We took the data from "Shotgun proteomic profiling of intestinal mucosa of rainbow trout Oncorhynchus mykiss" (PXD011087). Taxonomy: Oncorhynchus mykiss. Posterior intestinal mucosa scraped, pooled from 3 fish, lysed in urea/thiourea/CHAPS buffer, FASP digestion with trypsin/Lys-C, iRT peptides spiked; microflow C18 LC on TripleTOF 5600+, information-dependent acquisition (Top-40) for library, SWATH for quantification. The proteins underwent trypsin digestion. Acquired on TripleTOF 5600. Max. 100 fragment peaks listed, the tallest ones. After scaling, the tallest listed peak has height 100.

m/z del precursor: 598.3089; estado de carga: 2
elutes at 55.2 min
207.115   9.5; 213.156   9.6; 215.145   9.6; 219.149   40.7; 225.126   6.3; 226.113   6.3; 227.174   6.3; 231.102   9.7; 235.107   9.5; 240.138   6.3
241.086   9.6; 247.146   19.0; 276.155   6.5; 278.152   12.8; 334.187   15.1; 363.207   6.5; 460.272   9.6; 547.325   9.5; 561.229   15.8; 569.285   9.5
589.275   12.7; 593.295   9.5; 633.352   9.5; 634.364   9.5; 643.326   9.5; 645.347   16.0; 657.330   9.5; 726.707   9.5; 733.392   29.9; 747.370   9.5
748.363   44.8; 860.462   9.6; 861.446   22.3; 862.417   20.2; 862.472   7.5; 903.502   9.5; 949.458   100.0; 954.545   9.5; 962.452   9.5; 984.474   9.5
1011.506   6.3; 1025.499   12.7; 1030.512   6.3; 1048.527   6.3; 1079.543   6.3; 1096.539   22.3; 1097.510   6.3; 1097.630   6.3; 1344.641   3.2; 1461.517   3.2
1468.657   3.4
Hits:
* VFSEWSALEK (prob. 0.45)
* VFSEWSAIEK (prob. 0.45)
The sequence fits with Ile and with Leu.
Measured neutral mass: 1194.603 Da
Ion assignments, assuming the first:
219.149	a2
247.146	b2
276.155	y2
460.272	y4
733.392	y6
862.417	y7
949.458	y8
1096.539	y9